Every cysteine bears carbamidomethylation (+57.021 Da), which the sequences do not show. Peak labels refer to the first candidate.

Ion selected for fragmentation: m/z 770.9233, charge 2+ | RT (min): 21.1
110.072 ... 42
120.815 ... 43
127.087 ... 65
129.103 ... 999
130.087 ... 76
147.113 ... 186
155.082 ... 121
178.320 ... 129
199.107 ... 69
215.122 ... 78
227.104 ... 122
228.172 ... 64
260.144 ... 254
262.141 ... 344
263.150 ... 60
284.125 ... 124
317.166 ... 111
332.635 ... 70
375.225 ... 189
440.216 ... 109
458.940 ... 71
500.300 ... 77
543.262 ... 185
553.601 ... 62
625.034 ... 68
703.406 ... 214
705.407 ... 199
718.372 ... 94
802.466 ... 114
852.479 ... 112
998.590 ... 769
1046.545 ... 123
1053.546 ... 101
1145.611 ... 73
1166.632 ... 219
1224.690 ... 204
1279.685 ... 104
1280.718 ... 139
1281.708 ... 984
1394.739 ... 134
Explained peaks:
y_1 147.113
y_2 262.141
y_3 375.225
y_6 703.406
y_7 802.466
y_9 998.590
y_11 1224.690
y_12 1281.708
y_13²⁺ 705.407
b_2 260.144
b_3 317.166
b_5 543.262
b_10 1053.546
b_11 1166.632
b_13 1394.739
y_1-H2O 129.103
y_1-NH3 130.087
internal-GP-CO 127.087
internal-GP 155.082
internal-PE-CO 199.107
internal-PE 227.104
internal-GPE 284.125
ID: MKGPEPVVSQIIDK (0.99)
Molecular formula: C68H117N17O21S
Calculated monoisotopic mass: 1539.8331 Da
Matched intensity: 79%
Protein match: Glypican-3 (GPC3, P51654)
Taxon: Homo sapiens
Measured neutral mass: 1539.832 Da
Residues whose order the peaks leave open: P4-E5, P6-V7, S9-Q10

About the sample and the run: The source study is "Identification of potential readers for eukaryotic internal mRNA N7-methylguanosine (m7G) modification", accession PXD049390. The sample was prepared from Homo sapiens. Conditions of this sample: strain: HepG2; material: cell lysate; extract: biotinylated RNA probe streptavidin pull-down; fraction: gel band 03. Protein digestion was performed with trypsin. Run on Orbitrap Fusion Lumos.